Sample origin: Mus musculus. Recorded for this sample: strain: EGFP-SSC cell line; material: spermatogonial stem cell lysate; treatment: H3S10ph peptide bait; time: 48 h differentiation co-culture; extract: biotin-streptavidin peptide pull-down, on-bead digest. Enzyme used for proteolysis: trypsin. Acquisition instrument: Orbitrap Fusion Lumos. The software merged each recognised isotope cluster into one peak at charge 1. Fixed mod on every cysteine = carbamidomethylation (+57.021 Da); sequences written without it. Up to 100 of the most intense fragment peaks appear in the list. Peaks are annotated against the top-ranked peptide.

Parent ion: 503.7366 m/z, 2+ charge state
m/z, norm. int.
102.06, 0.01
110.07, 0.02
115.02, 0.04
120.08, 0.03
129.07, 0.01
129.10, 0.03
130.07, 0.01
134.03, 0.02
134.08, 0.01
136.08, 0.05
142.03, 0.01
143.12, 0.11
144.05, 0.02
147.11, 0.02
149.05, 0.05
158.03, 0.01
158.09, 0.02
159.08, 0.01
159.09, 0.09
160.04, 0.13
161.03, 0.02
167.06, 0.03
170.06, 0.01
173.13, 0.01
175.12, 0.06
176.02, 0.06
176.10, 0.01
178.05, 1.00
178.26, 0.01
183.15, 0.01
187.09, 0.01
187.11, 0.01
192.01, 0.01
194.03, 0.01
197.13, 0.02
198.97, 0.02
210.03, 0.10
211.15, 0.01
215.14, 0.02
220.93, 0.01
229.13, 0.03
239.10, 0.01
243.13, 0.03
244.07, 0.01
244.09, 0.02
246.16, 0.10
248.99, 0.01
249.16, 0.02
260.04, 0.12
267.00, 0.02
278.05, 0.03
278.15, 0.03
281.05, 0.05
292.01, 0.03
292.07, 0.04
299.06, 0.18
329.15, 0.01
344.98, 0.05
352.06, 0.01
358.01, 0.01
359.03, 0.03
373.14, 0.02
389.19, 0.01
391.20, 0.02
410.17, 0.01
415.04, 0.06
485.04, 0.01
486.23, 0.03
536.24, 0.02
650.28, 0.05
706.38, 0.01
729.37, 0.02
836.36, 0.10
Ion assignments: y1 at 147.11, y2 at 278.15, y4 at 536.24, y5 at 650.28, y6 at 836.36, y1-H2O at 129.10, y3-H2O at 389.19, y6-NH3++ at 410.17, a2 at 143.12, imm(E) at 102.06, imm(W) at 159.09
Proposed peptide: GLWNEEMK, favoured